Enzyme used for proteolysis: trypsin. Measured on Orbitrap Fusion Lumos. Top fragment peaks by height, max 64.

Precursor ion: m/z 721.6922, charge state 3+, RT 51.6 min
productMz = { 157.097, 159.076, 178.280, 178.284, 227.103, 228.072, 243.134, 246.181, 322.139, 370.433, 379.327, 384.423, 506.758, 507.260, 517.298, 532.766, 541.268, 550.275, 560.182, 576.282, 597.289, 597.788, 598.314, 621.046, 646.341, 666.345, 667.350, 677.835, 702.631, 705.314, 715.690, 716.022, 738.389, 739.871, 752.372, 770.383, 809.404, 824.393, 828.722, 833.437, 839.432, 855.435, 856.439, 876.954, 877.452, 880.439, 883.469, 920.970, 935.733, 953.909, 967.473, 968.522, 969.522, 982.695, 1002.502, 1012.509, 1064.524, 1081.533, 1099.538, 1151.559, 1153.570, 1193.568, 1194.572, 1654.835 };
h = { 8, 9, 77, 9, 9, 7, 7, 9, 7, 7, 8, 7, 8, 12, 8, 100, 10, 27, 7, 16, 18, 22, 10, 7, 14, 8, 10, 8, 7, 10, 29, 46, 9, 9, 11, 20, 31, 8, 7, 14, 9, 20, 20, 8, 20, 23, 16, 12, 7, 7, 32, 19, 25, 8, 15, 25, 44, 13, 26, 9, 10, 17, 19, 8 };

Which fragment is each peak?
mz,ion
159.076,int SA
243.134,int IE
322.139,int SAY
506.758,b9^2+
517.298,y4
532.766,y9^2+
541.268,b10-H2O^2+
550.275,b10^2+
576.282,y10^2+
646.341,y5
677.835,b13^2+
715.690,precursor-H2O^3+
716.022,precursor-NH3^3+
752.372,b7-H2O
770.383,b7
809.404,y6
880.439,y7
883.469,b8
967.473,y8
1012.509,b9
1064.524,y9
1081.533,b10-H2O
1099.538,b10
1151.559,y10

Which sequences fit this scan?
FLGHEVSIESPSAYEEQLK [99%]

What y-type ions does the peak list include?
y4, y5, y6, y7, y8, y9 and y10.